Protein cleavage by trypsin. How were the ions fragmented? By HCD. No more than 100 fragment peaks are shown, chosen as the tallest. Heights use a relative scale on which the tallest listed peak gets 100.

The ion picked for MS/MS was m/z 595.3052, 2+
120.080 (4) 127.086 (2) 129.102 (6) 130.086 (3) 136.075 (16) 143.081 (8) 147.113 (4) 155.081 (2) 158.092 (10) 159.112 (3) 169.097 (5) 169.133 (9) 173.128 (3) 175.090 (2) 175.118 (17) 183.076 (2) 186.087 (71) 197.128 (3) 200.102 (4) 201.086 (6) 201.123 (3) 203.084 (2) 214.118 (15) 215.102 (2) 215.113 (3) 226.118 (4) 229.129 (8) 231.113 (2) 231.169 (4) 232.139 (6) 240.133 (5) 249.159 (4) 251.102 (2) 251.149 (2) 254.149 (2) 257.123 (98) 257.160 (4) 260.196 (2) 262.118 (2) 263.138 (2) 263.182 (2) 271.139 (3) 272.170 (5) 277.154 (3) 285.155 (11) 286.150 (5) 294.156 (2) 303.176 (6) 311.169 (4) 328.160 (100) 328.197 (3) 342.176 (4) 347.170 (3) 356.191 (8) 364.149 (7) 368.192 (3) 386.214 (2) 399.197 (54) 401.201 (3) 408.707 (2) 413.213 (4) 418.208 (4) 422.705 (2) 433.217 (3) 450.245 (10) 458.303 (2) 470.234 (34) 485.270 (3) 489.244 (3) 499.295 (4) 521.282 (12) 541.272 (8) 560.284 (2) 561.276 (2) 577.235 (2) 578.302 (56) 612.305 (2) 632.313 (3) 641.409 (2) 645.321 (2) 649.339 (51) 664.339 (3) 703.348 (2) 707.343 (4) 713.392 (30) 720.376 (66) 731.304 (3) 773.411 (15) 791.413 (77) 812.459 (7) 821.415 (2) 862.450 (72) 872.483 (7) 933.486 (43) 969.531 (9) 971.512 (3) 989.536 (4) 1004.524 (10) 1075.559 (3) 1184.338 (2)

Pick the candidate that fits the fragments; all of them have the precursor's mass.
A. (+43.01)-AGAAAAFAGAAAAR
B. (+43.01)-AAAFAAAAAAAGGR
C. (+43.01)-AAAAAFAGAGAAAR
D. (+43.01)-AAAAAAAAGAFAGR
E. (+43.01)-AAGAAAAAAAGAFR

Answer: D, (+43.01)-AAAAAAAAGAFAGR. A count of matched b and y ions gives 2 for A, 7 for B, 10 for C, 20 for D and 6 for E.

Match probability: 99%
Matched peaks: F immonium (120.080) | int. AA (143.081) | a2 (158.092) | y1 (175.118) | b2 (186.087) | int. AAG (200.102) | int. AAA (214.118) | y2-NH3 (215.113) | a3 (229.129) | y2 (232.139) | b3 (257.123) | int. AAAG (271.139) | int. AAAA (285.155) | y3-NH3 (286.150) | y3 (303.176) | b4 (328.160) | int. AGAF (347.170) | b5 (399.197) | y4-NH3 (433.217) | y4 (450.245) | b6 (470.234) | y5 (521.282) | b7 (541.272) | y6-NH3 (561.276) | y6 (578.302) | b8 (612.305) | y7-NH3 (632.313) | y7 (649.339) | y8-NH3 (703.348) | y8 (720.376) | y9 (791.413) | y10 (862.450) | y11 (933.486) | y12 (1004.524) | y13 (1075.559)